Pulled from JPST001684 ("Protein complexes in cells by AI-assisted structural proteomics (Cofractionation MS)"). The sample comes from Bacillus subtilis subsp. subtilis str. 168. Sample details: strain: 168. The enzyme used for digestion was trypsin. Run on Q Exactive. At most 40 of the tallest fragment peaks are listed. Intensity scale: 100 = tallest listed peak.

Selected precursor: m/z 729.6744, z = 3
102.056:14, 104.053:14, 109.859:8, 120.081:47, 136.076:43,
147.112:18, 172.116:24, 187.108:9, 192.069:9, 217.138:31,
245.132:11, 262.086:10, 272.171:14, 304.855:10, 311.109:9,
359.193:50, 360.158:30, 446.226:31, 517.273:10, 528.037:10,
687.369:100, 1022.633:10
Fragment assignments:
y1: 147.11
y3: 359.19
y4: 446.23
y7: 687.37
b2: 245.13
b3: 360.16
a2: 217.14
int(M(+15.99)N): 262.09
int(YM(+15.99)): 311.11
immonium E: 102.06
immonium M: 104.05
immonium F: 120.08
immonium Y: 136.08
Potential peptides: {"MLDVNNFEYM(+15.99)NIGLASPDK": 0.90}
Modified residues: oxidation on M10 | Chemical formula: C95H147N23O32S2 | Calculated mass: 2186.0024 Da | Precursor mass error: -0.5 ppm | Matched intensity: 80% | Backbone bonds with an ion: 6 of 18 | Protein: DNA-directed RNA polymerase subunit beta' (rpoC, P37871) | Organism: Bacillus subtilis